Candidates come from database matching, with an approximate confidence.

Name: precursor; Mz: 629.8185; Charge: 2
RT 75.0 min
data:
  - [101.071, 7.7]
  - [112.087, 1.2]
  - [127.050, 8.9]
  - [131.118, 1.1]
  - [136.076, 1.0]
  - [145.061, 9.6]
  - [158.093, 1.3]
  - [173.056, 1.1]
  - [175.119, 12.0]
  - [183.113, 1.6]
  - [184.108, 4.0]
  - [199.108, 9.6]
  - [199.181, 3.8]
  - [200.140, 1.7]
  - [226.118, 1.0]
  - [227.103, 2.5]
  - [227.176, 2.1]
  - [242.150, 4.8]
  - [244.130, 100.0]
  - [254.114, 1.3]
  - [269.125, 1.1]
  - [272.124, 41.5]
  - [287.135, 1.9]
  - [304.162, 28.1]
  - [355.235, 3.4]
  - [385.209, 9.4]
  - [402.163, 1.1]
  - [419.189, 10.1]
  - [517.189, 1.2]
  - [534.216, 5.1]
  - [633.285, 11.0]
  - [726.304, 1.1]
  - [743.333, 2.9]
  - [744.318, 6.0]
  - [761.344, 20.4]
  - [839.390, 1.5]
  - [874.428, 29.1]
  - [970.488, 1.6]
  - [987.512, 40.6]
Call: [+57.0215]-DVLLQVDDER (fair); alternatively D[+57.0215]VLLQVDDER (speculative)
Localization is not certain.
Source protein: Myosin-9 (MYH9, P35579); Taxon: Homo sapiens; Observed mass: 1257.622 Da
What each peak is, assuming the first:
- y1, 175.119
- y2, 304.162
- y3, 419.189
- y4, 534.216
- y5, 633.285
- y6, 761.344
- y7, 874.428
- y8, 987.512
- b1, 173.056
- b2, 272.124
- b3, 385.209
- y1-NH3, 158.093
- y2-NH3, 287.135
- y3-NH3, 402.163
- y4-NH3, 517.189
- y6-H2O, 743.333
- y6-NH3, 744.318
- y8-NH3, 970.488
- b2-H2O, 254.114
- a1, 145.061
- a2, 244.130
- internal-LL-CO, 199.181
- internal-LL, 227.176
- internal-LQ, 242.150
- internal-LLQ, 355.235
- imm Q, 101.071
- imm R-NH3, 112.087

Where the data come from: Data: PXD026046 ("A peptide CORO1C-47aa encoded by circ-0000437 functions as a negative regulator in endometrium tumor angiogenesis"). Derived from Homo sapiens. Proteins bound to the tagged peptide were pulled down from two endometrial cancer cell lines with anti-HA antibody and compared with IgG control pull-downs to find interaction partners. Experimental condition: strain: Ishikawa; material: cells; treatment: anti-HA immunoprecipitation. For digestion, trypsin was used. Tandem mass spectra were obtained on LTQ Orbitrap Elite by means of HCD fragmentation.